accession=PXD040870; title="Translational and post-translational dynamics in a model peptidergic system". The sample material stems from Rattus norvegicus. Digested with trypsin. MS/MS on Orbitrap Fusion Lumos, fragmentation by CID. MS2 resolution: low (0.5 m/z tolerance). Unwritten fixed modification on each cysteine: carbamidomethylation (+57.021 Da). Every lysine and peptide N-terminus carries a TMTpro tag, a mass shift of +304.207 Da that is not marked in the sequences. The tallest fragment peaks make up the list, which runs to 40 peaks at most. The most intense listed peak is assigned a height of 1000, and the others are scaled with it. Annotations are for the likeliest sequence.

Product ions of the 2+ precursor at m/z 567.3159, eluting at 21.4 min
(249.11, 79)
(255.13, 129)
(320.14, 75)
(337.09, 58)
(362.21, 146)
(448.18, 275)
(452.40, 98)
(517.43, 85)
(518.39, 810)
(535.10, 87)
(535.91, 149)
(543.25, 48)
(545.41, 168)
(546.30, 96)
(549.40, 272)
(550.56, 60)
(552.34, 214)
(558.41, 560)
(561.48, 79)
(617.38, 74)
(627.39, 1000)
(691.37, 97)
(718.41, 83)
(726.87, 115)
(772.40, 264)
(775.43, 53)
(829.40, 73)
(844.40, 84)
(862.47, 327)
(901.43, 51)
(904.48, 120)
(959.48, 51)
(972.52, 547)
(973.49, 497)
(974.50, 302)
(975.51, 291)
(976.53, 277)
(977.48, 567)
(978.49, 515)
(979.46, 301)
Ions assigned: 518.39 a3; 558.41 precursor-H2O++; 862.47 b7; 772.40 y8; 362.21 b1; 255.13 y2-NH3; 517.43 y5; 844.40 b7-H2O; 718.41 b5; 617.38 b4; 775.43 b6; 959.48 b8
Matches:
1) GPSATGSPR, probability 0.99
Mods: only the fixed ones | Molecular formula: C41[13C]7H81N13[15N]2O16 | Monoisotopic mass: 1132.6161 Da | Precursor mass error: +1.0 ppm | Order not fixed by the main ion series: P2-A4